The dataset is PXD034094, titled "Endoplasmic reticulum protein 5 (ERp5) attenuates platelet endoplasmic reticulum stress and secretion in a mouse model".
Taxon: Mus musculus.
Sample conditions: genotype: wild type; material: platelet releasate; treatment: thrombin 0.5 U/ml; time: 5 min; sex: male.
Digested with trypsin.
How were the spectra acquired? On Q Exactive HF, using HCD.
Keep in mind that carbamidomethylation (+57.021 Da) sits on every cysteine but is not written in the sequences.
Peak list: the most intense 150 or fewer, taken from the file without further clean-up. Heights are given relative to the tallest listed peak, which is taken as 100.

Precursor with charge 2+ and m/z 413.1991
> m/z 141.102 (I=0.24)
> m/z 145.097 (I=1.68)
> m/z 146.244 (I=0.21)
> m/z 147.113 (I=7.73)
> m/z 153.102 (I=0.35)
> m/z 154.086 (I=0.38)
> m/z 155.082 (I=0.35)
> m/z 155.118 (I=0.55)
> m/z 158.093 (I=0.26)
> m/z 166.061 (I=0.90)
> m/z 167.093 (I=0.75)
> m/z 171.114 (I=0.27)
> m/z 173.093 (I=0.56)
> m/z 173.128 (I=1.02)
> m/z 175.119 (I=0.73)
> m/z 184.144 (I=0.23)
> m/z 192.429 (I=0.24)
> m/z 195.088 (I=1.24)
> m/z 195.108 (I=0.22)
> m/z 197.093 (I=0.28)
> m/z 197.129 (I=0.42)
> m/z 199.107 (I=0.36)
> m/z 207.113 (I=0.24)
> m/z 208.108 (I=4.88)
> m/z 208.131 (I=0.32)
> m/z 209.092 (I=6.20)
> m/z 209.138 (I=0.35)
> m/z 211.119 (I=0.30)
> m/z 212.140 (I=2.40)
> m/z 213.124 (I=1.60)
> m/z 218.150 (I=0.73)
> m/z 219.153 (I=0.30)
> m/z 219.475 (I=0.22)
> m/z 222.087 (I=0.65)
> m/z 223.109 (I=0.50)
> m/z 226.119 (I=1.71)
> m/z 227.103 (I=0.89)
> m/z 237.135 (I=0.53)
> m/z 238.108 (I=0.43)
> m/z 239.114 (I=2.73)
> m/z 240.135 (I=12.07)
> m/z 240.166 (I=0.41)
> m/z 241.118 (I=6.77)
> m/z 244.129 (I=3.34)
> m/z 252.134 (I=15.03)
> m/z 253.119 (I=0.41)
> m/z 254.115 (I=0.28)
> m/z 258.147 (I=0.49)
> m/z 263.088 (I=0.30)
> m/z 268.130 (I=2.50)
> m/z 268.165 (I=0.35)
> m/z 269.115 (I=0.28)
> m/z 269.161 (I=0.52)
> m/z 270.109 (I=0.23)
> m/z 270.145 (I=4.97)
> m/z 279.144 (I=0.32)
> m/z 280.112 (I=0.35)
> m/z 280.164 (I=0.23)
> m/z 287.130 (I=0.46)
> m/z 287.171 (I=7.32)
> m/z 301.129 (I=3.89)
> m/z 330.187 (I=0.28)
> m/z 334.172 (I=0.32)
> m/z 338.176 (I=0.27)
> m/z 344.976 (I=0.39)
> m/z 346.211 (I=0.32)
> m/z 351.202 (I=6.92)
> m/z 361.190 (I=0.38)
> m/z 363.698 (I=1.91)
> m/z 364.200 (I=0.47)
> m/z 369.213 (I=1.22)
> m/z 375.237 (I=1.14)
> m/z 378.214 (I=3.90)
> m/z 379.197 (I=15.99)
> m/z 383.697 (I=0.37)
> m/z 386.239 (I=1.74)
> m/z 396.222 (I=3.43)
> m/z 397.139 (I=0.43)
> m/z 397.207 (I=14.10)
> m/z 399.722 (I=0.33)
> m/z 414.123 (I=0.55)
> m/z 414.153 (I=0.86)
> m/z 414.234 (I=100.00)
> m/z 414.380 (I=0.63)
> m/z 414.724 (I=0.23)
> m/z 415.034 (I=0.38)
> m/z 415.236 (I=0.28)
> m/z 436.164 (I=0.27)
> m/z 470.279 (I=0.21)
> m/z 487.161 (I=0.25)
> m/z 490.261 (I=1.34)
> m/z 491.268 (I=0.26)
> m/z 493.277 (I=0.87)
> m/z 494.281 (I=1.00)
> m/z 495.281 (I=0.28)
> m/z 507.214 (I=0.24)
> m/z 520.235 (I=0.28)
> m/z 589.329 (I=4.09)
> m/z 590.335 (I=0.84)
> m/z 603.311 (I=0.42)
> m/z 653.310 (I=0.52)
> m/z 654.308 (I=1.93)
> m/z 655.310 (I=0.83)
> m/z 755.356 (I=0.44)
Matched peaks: y1 +K (147.113), y2 +A (218.150), y3 +Q (346.211), y4 +F (493.277), y5 +C (653.310), b2 +AT (173.093), b2-H2O (155.082), a2 (145.097)
Best hit: ATCFQAK
How sure: 0.90
Mods: only the fixed ones | Matched intensity: 5% | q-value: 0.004 | Protein: Afamin (Afm, O89020) | Residues whose order the peaks leave open: A1-T2